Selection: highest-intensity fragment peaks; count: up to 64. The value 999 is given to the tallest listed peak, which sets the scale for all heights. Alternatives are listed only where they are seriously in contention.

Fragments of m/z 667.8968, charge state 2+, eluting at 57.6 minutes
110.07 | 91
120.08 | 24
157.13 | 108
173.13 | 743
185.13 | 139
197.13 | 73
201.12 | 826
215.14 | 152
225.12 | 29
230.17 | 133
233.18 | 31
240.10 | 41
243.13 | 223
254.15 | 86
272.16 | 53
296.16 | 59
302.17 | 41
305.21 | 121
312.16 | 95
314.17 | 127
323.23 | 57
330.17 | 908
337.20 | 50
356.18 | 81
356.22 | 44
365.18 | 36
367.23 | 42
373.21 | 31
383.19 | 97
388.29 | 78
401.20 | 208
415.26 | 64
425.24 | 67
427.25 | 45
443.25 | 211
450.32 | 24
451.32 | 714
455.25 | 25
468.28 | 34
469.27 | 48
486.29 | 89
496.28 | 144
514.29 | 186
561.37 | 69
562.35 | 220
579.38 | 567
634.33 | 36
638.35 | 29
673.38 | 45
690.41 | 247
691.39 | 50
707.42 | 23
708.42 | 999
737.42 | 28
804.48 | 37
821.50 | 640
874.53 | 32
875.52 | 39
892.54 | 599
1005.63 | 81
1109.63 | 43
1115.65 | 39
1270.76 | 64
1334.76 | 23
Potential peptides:
1) SLEIAIEQK[TMTpro] [99%]
Elemental formula: C53[13C]7H104N12[15N]2O19
Monoisotopic mass: 1333.7778 Da
Explained intensity: 84%
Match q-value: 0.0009
Neutral mass: 1333.779 Da
Order taken from the database: S1-L2
Labelled peaks: [(451.32, "y1"), (579.38, "y2"), (708.42, "y3"), (821.50, "y4"), (892.54, "y5"), (1005.63, "y6"), (201.12, "b2"), (330.17, "b3"), (443.25, "b4"), (514.29, "b5"), (561.37, "y2-H2O"), (562.35, "y2-NH3"), (690.41, "y3-H2O"), (691.39, "y3-NH3"), (804.48, "y4-NH3"), (874.53, "y5-H2O"), (875.52, "y5-NH3"), (312.16, "b3-H2O"), (425.24, "b4-H2O"), (496.28, "b5-H2O"), (173.13, "a2"), (302.17, "a3"), (415.26, "a4"), (486.29, "a5"), (157.13, "internal IA-CO"), (185.13, "internal IA"), (215.14, "internal LE-CO"), (225.12, "internal LE-H2O"), (243.13, "internal LE"), (296.16, "internal EIA-H2O"), (314.17, "internal EIA"), (356.22, "internal LEI"), (427.25, "internal LEIA"), (305.21, "tag ion")]

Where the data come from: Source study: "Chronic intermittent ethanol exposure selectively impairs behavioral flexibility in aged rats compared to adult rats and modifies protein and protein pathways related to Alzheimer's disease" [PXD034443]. The material is from Rattus norvegicus. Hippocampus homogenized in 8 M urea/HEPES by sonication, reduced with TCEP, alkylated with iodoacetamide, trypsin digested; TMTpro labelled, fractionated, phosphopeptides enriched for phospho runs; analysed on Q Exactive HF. Protein cleavage by trypsin. Spectra from Q Exactive HF.